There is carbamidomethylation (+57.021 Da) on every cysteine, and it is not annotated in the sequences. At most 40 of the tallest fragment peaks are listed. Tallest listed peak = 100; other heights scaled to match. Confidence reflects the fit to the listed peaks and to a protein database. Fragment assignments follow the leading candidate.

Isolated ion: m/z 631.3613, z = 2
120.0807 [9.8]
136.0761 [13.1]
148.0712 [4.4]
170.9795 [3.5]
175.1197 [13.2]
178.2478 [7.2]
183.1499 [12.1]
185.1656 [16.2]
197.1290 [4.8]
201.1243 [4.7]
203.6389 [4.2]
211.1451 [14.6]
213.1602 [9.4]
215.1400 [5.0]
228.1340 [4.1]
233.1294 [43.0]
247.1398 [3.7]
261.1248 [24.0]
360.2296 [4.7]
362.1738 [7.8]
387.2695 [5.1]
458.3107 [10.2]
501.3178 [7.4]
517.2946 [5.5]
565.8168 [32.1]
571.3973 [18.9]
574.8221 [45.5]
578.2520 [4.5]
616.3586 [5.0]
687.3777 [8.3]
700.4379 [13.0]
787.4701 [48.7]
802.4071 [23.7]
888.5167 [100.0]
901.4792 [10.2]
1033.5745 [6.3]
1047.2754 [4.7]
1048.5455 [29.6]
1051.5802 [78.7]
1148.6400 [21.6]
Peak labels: 136.0761 = Imm-Y, 175.1197 = y1, 183.1499 = a2, 185.1656 = internal LV-CO, 211.1451 = b2, 213.1602 = internal LV, 233.1294 = internal PY-CO, 261.1248 = internal PY, 362.1738 = internal PYT, 387.2695 = y3, 458.3107 = y4, 517.2946 = y9-H2O++, 565.8168 = y10-H2O++, 571.3973 = y5, 574.8221 = y10++, 578.2520 = internal PYTSE, 700.4379 = y6, 787.4701 = y7, 888.5167 = y8, 1033.5745 = y9-H2O, 1051.5802 = y9, 1148.6400 = y10
Peptide call: IPYTSEIALVR 99%
Monoisotopic mass: 1260.7078 Da
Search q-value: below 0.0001
Measured neutral mass: 1260.708 Da
Stretches of unproven order: L9-V10

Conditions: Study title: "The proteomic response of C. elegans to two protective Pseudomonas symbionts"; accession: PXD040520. Taxon: Caenorhabditis elegans. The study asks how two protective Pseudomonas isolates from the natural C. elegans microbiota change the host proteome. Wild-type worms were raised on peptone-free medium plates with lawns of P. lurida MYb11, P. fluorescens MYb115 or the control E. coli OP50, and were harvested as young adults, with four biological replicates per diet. Proteins were proteolysed with trypsin. Fragmentation by HCD; spectra measured on Orbitrap Fusion Lumos.